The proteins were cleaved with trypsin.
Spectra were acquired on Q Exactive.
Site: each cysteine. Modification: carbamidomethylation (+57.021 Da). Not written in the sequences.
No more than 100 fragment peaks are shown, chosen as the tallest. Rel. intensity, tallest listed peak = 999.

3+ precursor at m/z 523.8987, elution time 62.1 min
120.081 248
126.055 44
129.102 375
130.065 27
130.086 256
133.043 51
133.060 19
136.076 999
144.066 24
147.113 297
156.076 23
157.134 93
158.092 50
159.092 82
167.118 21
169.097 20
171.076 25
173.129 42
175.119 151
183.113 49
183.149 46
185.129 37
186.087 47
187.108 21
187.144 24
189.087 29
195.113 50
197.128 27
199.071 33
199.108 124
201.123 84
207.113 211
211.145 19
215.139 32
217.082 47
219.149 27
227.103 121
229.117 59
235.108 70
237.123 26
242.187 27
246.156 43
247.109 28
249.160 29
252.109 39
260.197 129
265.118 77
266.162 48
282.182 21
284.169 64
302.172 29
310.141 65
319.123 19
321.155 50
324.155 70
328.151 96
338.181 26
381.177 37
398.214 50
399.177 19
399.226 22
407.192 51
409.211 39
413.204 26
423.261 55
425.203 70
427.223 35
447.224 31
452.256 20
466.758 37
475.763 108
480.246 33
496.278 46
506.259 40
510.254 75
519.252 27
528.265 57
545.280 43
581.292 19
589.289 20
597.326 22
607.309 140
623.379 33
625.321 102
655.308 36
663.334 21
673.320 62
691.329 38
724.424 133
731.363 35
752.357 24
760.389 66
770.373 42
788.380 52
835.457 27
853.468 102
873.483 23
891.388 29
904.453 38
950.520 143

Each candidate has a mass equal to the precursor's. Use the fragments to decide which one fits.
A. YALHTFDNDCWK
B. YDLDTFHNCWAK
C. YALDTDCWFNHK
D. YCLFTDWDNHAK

Candidate C. The b and y ion matches total 2 for A, 1 for B, 7 for C and 2 for D.

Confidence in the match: 99%
Fragment ions:
immonium Y	136.076
y1-H2O	129.102
y1	147.113
y1-NH3	130.086
immonium F	120.081
a2	207.113
immonium W	159.092
b2	235.108
y2	284.169
y4-NH3	528.265
immonium C(cam)	133.043
y3	398.214
y2-H2O	266.162
y4	545.280
y5	731.363
y6	891.388
int. FNH	399.177